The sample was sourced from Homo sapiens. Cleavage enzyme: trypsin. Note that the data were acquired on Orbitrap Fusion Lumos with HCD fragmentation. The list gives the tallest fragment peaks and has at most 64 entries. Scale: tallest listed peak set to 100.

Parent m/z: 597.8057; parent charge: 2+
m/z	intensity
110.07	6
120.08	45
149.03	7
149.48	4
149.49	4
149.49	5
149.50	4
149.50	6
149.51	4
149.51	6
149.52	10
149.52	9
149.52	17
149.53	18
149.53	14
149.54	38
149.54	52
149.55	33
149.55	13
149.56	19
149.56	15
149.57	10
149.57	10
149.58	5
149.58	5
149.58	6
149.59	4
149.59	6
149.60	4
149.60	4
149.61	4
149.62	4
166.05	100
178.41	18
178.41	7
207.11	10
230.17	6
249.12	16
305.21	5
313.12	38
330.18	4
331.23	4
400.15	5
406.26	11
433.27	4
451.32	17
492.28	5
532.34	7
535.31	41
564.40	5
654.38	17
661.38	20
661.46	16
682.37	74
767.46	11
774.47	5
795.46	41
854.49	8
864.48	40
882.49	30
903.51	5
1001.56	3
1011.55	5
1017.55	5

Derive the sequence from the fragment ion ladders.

The precursor appears at m/z 597.8057 with charge 2+; its neutral mass is 1193.597 Da.

The y-ion series, read from the C-terminus, with a start of 19.018 (water plus a proton):
y1 166.05: +147.03 = M(+15.99)
y2 313.12: +147.07 = F
y3 400.15: +87.03 = S
Interval from the last y ion to the full peptide (MH+): 794.45 = a stretch of undetermined residues

b ions, from the N-terminus, starting at a proton (1.007):
b1 406.26: +405.25 = T with the terminal +304.21
b2 535.31: +129.05 = E
b3 682.37: +147.06 = F
b4 795.46: +113.09 = L/I
b5 882.49: +87.03 = S
Last b ion to MH+ minus water: 294.10 = a gap (could be F + M(+15.99), or M + Y, in either order)

matched_peptide = (tmtpro)-TEFLSFM(ox); calculated_mass = 1193.596 Da. Telling L from I takes more than these masses.

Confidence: 99%
Fragment assignments: 166.05 y1 | 313.12 y2 | 400.15 y3 | 406.26 b1 | 535.31 b2 | 682.37 b3 | 795.46 b4 | 882.49 b5 | 249.12 y2-CH4SO | 864.48 b5-H2O | 1011.55 b6-H2O | 654.38 a3 | 767.46 a4 | 854.49 a5 | 120.08 immonium F | 305.21 whole tag